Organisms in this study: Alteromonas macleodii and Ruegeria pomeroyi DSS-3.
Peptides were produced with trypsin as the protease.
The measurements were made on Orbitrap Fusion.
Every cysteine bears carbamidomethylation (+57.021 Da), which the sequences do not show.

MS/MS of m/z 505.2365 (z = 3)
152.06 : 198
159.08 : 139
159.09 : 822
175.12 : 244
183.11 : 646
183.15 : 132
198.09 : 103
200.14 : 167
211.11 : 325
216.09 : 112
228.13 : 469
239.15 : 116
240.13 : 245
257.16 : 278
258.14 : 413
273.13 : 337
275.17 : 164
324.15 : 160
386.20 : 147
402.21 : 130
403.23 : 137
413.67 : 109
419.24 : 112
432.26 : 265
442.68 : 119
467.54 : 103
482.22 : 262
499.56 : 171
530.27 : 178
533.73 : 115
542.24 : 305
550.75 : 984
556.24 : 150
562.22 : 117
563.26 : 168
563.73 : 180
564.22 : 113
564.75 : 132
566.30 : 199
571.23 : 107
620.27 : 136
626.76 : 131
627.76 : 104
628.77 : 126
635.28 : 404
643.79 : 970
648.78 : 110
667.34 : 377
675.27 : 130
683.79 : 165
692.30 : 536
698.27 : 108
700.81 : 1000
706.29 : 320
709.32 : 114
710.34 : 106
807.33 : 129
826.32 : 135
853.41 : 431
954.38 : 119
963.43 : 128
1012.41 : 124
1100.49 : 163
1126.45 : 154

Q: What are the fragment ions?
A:
ion	m/z
y2	275.17
y3	403.23
y4	563.26
y5	692.30
y6	807.33
y7	963.43
y7^2+	482.22
y8	1100.49
y8^2+	550.75
y9^2+	643.79
y10^2+	700.81
y10^3+	467.54
b2	228.13
b8^2+	556.24
b9^2+	620.27
y2-H2O	257.16
y2-NH3	258.14
y3-NH3	386.20
y5-NH3	675.27
y8-NH3^2+	542.24
y9-NH3^2+	635.28
b2-NH3	211.11
a2	200.14
precursor-NH3^3+	499.56
internal WH	324.15
imm W	159.09

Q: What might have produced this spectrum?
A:
1) LNWHRDECQQK - confident